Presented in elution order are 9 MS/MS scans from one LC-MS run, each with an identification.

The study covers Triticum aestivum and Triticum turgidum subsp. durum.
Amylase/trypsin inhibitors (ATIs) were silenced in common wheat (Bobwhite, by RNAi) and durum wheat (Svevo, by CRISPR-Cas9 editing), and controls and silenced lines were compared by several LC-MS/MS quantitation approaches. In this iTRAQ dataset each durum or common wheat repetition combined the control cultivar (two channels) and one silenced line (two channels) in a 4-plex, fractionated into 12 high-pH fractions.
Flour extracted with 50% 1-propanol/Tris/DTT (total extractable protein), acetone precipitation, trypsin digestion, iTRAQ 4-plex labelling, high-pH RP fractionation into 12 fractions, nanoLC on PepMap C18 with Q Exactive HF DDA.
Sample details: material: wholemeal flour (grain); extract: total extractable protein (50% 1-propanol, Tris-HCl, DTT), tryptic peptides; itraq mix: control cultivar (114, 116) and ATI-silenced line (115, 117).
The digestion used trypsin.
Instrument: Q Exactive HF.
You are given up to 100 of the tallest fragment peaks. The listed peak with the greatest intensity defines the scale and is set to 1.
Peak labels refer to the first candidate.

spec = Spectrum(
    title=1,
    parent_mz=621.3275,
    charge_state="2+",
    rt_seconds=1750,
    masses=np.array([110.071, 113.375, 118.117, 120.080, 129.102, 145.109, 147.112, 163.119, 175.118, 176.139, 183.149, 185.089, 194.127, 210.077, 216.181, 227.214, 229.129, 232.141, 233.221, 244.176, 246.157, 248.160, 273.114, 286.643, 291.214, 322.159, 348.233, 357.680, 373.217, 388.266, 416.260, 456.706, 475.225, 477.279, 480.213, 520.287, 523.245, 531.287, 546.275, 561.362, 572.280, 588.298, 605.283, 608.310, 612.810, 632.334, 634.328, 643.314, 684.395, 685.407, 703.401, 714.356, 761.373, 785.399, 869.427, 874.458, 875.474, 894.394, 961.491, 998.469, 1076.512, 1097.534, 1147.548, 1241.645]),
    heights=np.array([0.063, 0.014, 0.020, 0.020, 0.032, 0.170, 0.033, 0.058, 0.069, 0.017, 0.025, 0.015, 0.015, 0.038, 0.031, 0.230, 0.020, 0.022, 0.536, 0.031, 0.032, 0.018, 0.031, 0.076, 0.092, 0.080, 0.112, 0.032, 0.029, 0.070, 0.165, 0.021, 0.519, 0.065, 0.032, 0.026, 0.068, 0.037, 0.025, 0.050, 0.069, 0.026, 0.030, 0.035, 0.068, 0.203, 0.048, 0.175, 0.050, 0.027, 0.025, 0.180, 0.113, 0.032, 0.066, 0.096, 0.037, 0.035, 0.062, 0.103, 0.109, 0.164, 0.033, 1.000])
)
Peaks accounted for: 120.080 (imm. F), 145.109 (whole tag), 216.181 (a1), 244.176 (b1), 291.214 (y1), 348.233 (y2), 373.217 (b2), 477.279 (y3), 520.287 (b3), 608.310 (y4), 612.810 (precursor-NH3²⁺), 634.328 (b4), 869.427 (y6), 998.469 (y7), 1241.645 (precursor)
Top hit: (itraq4)-VEFNMEGK(itraq4)
Estimated confidence: highly likely
Lower-ranked matches: none
Modified residues: an iTRAQ 4-plex tag on the N-terminus and an iTRAQ 4-plex tag on K8
Calculated mass: 1240.6365 Da
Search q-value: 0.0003
Source protein: Guanosine nucleotide diphosphate dissociation inhibitor (TRITD_1Bv1G151000, A0A9R0V905)
Position in protein: 258-265
Organism: Triticum turgidum
Precursor neutral mass: 1240.640 Da
Order not fixed by the main ion series: none

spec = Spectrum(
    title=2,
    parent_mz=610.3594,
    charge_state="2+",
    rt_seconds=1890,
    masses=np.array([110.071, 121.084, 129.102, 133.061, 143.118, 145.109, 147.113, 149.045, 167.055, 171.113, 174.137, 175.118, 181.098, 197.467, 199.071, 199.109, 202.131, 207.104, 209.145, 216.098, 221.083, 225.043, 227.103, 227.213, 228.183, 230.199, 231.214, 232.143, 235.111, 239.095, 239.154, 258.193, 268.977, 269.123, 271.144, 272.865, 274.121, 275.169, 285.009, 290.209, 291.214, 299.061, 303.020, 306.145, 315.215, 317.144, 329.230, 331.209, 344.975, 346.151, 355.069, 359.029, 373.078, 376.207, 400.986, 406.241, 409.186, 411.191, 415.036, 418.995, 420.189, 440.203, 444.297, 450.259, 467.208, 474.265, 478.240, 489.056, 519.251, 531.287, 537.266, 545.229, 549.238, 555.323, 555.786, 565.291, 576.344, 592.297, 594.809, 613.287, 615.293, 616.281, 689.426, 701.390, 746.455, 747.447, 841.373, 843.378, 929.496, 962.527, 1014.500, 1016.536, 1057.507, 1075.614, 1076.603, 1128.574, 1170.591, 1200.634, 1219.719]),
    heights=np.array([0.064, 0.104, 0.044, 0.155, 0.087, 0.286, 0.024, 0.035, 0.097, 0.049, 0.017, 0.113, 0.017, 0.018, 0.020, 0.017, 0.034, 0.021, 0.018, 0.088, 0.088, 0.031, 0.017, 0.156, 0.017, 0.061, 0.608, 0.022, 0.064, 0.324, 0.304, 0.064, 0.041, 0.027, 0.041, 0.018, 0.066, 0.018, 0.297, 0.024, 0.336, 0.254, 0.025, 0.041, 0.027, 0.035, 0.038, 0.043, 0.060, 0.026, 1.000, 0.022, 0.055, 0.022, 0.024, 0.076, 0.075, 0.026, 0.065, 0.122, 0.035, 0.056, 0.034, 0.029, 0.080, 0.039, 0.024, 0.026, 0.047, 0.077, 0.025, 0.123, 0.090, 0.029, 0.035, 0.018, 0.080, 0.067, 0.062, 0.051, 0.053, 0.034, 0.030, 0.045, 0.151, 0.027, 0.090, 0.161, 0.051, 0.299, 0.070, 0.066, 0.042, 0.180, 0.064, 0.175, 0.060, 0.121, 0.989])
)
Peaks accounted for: 145.109 (whole tag), 230.199 (a1), 258.193 (b1), 291.214 (y1), 406.241 (y2), 474.265 (b3), 531.287 (b4), 576.344 (y4), 689.426 (y5), 701.390 (b6), 746.455 (y6), 929.496 (b8), 962.527 (y8)
Top hit: (itraq4)-ISEGLGLDK(itraq4)
Estimated confidence: highly likely
Lower-ranked matches: none
Modified residues: an iTRAQ 4-plex tag on the N-terminus and an iTRAQ 4-plex tag on K9
Calculated mass: 1218.7063 Da
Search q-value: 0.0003
Precursor neutral mass: 1218.704 Da
Order not fixed by the main ion series: S2-E3

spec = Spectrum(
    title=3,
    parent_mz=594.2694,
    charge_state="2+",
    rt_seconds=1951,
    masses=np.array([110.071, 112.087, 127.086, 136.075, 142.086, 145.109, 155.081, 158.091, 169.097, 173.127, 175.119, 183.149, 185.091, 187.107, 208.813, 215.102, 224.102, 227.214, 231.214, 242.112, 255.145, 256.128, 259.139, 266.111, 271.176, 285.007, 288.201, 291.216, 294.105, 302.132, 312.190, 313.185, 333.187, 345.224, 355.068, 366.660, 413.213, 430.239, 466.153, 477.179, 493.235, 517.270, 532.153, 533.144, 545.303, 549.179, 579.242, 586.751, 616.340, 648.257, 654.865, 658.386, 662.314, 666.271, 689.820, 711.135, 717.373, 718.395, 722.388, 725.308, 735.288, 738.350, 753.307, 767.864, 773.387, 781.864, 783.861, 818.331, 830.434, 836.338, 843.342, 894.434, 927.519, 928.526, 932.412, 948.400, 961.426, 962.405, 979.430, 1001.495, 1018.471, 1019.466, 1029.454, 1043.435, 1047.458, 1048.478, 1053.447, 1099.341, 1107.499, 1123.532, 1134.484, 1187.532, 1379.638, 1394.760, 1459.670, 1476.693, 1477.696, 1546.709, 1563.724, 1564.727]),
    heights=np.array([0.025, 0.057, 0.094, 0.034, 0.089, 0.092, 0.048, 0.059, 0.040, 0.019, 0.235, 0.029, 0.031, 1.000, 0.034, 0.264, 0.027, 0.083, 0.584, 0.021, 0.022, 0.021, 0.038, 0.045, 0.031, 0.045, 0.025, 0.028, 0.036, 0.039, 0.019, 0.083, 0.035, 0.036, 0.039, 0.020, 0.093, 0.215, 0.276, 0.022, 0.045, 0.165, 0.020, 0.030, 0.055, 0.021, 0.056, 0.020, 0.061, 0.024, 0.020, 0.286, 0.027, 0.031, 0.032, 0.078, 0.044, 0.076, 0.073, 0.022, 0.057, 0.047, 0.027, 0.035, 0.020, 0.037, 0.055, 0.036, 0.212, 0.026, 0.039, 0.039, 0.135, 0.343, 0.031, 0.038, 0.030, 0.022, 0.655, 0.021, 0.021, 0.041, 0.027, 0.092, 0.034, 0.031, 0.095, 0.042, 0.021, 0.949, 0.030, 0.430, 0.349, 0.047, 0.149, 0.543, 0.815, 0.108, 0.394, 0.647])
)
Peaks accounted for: 112.087 (imm. R-NH3), 145.109 (whole tag), 158.091 (y1-NH3), 175.119 (y1), 266.111 (a1), 271.176 (y2-NH3), 288.201 (y2), 294.105 (b1), 466.153 (b3), 545.303 (y5-CH4SO), 579.242 (b4), 648.257 (b5-H2O), 658.386 (y6-CH4SO), 666.271 (b5), 722.388 (y6), 725.308 (a6), 735.288 (b6-H2O), 753.307 (b6), 830.434 (y8-CH4SO), 836.338 (b7-CH4SO), 894.434 (y8), 1187.532 (precursor)
Top hit: (itraq4)-C(mmts)GDLSSM(ox)LR
Estimated confidence: highly likely
Lower-ranked matches: none
Modified residues: an iTRAQ 4-plex tag on the N-terminus, methylthio (MMTS) blocking on C1 and oxidation on M7
Calculated mass: 1186.5266 Da
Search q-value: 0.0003
Precursor neutral mass: 1186.524 Da
Order not fixed by the main ion series: G2-D3

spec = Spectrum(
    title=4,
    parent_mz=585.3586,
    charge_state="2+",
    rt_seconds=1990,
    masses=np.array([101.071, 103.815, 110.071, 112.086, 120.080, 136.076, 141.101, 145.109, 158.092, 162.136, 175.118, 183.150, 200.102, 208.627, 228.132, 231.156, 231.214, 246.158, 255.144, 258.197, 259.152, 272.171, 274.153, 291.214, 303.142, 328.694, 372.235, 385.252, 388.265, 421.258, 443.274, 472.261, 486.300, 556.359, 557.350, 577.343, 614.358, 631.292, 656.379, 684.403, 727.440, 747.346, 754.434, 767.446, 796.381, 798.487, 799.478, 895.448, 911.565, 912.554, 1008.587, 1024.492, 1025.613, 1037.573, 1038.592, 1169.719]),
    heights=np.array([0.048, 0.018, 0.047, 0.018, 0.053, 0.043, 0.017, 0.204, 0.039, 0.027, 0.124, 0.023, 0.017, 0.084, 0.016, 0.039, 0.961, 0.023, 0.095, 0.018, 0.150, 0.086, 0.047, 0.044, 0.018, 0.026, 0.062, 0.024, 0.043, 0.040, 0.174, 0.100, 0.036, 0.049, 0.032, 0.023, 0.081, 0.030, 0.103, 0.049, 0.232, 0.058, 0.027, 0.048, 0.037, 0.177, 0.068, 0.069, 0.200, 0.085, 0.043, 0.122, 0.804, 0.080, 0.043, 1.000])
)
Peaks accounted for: 101.071 (imm. Q), 112.086 (imm. R-NH3), 145.109 (whole tag), 158.092 (y1-NH3), 175.118 (y1), 231.156 (a1), 255.144 (y2-NH3), 259.152 (b1), 272.171 (y2), 372.235 (b2), 385.252 (y3), 443.274 (b3), 486.300 (y4), 556.359 (b4), 614.358 (y5), 684.403 (b5), 727.440 (y6), 767.446 (b6-H2O), 798.487 (y7), 911.565 (y8)
Top hit: (itraq4)-NLALQTLPR
Estimated confidence: almost certain
Lower-ranked matches: none
Modified residues: an iTRAQ 4-plex tag on the N-terminus
Calculated mass: 1168.7050 Da
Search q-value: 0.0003
Precursor neutral mass: 1168.703 Da
Order not fixed by the main ion series: none

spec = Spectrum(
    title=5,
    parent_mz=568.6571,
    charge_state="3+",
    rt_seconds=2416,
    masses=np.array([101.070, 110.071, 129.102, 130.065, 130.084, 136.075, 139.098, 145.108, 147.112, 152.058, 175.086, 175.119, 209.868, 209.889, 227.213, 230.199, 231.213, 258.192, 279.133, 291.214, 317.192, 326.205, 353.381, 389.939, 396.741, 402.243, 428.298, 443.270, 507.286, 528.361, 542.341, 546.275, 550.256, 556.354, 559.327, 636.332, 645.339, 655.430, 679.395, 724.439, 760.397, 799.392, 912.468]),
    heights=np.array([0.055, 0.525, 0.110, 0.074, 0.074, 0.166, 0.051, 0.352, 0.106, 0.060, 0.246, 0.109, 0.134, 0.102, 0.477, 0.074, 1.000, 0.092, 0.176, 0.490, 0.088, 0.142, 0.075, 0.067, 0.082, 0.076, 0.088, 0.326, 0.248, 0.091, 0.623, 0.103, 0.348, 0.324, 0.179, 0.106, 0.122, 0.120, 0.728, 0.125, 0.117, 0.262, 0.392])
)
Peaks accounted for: 110.071 (imm. H), 136.075 (imm. Y), 145.108 (whole tag), 291.214 (y1), 396.741 (b6²⁺), 402.243 (y2-H2O), 428.298 (b3), 507.286 (y3), 542.341 (b4), 636.332 (y4), 679.395 (b5), 799.392 (y5), 912.468 (y6)
Top hit: (itraq4)-GLINHIIYESEK(itraq4)
Estimated confidence: almost certain
Lower-ranked matches: none
Modified residues: an iTRAQ 4-plex tag on the N-terminus and an iTRAQ 4-plex tag on K12
Calculated mass: 1702.9498 Da
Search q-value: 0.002
Precursor neutral mass: 1702.949 Da
Order not fixed by the main ion series: G1-I3, S10-E11

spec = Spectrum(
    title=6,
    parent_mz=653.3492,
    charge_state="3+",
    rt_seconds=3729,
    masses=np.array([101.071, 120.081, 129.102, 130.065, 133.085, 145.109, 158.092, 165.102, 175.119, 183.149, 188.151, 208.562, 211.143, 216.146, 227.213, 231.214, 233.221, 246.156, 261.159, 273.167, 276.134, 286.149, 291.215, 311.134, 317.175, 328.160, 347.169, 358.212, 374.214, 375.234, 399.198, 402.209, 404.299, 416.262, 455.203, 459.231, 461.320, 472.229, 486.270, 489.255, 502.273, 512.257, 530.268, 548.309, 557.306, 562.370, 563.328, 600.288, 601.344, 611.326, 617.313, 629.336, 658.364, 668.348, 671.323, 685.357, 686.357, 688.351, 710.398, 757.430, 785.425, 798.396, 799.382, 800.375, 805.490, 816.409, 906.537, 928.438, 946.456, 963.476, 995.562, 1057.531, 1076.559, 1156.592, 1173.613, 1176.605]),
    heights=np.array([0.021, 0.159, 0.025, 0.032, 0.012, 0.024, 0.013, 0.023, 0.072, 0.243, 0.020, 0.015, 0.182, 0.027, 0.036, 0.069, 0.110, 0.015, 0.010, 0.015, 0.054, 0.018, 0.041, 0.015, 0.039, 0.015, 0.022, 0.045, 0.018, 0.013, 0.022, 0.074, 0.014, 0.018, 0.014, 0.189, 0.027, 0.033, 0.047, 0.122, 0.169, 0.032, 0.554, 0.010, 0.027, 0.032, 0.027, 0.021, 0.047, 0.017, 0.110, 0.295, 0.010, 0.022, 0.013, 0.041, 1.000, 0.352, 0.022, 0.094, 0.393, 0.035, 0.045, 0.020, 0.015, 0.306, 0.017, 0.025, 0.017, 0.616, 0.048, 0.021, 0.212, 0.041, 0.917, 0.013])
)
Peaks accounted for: 101.071 (imm. Q), 120.081 (imm. F), 145.109 (whole tag), 158.092 (y1-NH3), 175.119 (y1), 183.149 (int PL-CO), 188.151 (a1), 211.143 (int PL), 216.146 (b1), 246.156 (y2), 261.159 (int LF), 273.167 (b2), 276.134 (int FQ), 286.149 (y3-NH3), 328.160 (int QAQ), 347.169 (int FQA), 358.212 (int PLF), 374.214 (a3), 402.209 (b3), 459.231 (b4), 472.229 (y4-NH3), 486.270 (int PLFQ), 489.255 (y4), 502.273 (a5), 512.257 (b5-H2O), 530.268 (b5), 557.306 (int PLFQA), 600.288 (y5-NH3), 601.344 (a6), 611.326 (b6-H2O), 617.313 (y5), 629.336 (b6), 658.364 (a7), 668.348 (b7-H2O), 671.323 (y6-NH3), 686.357 (b7), 688.351 (y6), 757.430 (a8), 785.425 (b8), 799.382 (y7-NH3), 816.409 (y7), 946.456 (y8-NH3), 963.476 (y8), 995.562 (b10), 1076.559 (y9), 1156.592 (y10-NH3), 1173.613 (y10)
Top hit: (itraq4)-AGEGAVGVPLFQAQWGAR
Estimated confidence: almost certain
Lower-ranked matches: none
Modified residues: an iTRAQ 4-plex tag on the N-terminus
Calculated mass: 1957.0292 Da
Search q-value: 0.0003
Precursor neutral mass: 1957.026 Da
Order not fixed by the main ion series: W15-G16

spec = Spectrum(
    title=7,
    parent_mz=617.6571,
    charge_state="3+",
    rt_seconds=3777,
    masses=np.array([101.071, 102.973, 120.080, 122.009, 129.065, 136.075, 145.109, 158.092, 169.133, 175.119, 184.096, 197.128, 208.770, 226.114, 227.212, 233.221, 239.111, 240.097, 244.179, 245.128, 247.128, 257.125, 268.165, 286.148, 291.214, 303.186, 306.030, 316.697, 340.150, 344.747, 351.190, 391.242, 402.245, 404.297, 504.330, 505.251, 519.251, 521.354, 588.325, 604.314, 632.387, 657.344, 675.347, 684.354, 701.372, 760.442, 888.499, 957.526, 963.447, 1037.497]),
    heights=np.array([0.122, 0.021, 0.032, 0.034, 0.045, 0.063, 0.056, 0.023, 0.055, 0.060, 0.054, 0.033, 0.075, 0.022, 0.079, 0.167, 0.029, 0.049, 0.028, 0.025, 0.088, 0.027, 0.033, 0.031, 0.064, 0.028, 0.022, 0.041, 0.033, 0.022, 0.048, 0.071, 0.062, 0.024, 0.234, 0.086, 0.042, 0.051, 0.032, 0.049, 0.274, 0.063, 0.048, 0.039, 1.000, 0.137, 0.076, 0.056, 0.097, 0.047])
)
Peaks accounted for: 101.071 (imm. Q), 120.080 (imm. F), 145.109 (whole tag), 158.092 (y1-NH3), 169.133 (int PV-CO), 175.119 (y1), 197.128 (int PV), 244.179 (b1), 257.125 (int QQ), 268.165 (int PVA), 286.148 (y2-NH3), 351.190 (y6²⁺), 391.242 (b2), 504.330 (b3), 505.251 (y4), 604.314 (y5), 632.387 (b4), 684.354 (y6-NH3), 701.372 (y6), 760.442 (b5), 888.499 (b6), 963.447 (y8), 1037.497 (b7)
Top hit: (itraq4)-VFLQQQC(mmts)IPVAMQR
Estimated confidence: almost certain
Lower-ranked matches: none
Modified residues: an iTRAQ 4-plex tag on the N-terminus and methylthio (MMTS) blocking on C7
Calculated mass: 1849.9487 Da
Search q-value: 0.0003
Precursor neutral mass: 1849.949 Da
Order not fixed by the main ion series: A11-Q13

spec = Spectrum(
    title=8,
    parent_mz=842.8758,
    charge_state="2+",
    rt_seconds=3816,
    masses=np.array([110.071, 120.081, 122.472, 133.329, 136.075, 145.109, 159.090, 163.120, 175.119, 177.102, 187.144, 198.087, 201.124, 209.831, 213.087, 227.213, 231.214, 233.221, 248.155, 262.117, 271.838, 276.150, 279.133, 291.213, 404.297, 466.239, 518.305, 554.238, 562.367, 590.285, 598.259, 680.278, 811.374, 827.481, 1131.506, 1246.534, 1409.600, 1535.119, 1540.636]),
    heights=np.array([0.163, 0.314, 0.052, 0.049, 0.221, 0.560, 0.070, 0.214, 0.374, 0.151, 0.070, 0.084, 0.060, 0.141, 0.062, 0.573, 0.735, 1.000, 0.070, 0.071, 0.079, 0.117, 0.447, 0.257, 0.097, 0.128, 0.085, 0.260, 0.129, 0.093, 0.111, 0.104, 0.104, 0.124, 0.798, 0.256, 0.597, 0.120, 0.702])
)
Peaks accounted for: 120.081 (imm. F), 136.075 (imm. Y), 145.109 (whole tag), 175.119 (y1), 248.155 (a1), 276.150 (b1), 554.238 (b3), 598.259 (y4), 680.278 (b5-H2O), 811.374 (b6), 1131.506 (y9), 1246.534 (y10), 1409.600 (y11)
Top hit: (itraq4)-MYDGSLFEYMER
Estimated confidence: almost certain
Lower-ranked matches: none
Modified residues: an iTRAQ 4-plex tag on the N-terminus
Calculated mass: 1683.7395 Da
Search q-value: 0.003
Precursor neutral mass: 1683.737 Da
Order not fixed by the main ion series: G4-L6, F7-E8, Y9-E11

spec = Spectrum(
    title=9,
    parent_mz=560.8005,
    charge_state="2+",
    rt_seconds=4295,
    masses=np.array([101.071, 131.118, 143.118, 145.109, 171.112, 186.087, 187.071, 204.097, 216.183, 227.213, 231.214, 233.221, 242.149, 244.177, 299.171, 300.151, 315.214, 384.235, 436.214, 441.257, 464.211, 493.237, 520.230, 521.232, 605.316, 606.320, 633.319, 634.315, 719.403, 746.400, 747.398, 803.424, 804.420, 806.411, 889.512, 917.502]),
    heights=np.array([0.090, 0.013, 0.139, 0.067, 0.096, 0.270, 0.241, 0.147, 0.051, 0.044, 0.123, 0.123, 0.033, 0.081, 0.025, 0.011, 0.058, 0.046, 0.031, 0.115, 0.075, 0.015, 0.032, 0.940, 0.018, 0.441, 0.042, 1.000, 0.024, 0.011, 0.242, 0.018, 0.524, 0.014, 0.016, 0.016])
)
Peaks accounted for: 101.071 (imm. Q), 143.118 (int GI-CO), 145.109 (whole tag), 171.112 (int GI), 186.087 (y2-H2O), 187.071 (y2-NH3), 204.097 (y2), 216.183 (a1), 242.149 (int LQ), 244.177 (b1), 299.171 (y3-H2O), 300.151 (y3-NH3), 315.214 (b2), 436.214 (a3), 464.211 (b3), 493.237 (a4), 521.232 (b4), 606.320 (a5), 634.315 (b5), 719.403 (a6), 747.398 (b6), 804.420 (b7), 889.512 (a8), 917.502 (b8)
Top hit: (itraq4)-VAC(mmts)GIIGLQG
Estimated confidence: almost certain
Lower-ranked matches: none
Modified residues: an iTRAQ 4-plex tag on the N-terminus and methylthio (MMTS) blocking on C3
Calculated mass: 1119.5902 Da
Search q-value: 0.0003
Precursor neutral mass: 1119.586 Da
Order not fixed by the main ion series: Q9-G10